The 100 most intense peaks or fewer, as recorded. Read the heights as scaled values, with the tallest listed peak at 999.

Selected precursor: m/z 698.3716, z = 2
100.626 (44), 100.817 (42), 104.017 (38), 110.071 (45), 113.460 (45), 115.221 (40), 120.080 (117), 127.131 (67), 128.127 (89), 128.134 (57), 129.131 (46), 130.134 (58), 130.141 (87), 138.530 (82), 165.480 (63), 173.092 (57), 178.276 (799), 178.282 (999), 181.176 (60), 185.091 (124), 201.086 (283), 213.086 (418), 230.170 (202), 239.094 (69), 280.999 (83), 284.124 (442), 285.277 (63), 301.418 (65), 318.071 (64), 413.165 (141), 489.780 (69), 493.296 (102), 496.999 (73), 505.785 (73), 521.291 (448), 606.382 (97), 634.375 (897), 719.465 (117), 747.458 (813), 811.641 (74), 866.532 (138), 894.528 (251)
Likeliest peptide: (tmt)-SGFLLFPDAEA (tentative)
Assigned peaks: 521.291 [b3], 634.375 [b4], 747.458 [b5], 894.528 [b6], 201.086 [y2-18], 493.296 [a3], 606.382 [a4], 719.465 [a5], 866.532 [a6], 284.124 [internal PDA], 413.165 [internal PDAE], 120.080 [immonium F], 230.170 [tag ion], 127.131 [tag reporter], 128.127 [tag reporter], 128.134 [tag reporter], 129.131 [tag reporter], 130.134 [tag reporter], 130.141 [tag reporter]

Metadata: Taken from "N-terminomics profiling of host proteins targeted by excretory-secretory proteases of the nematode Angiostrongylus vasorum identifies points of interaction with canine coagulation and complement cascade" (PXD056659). Organisms in this study: Canis lupus familiaris and Angiostrongylus vasorum. The sample: material: plasma (citrate); health: healthy; tmt channels: Angiostrongylus vasorum ESP-treated and PBS control, 5 dogs each; extract: post-polymer N-terminal peptides (TAILS). The protein sample was treated with trypsin for digestion. Instrument = Orbitrap Fusion Lumos; fragmentation = HCD.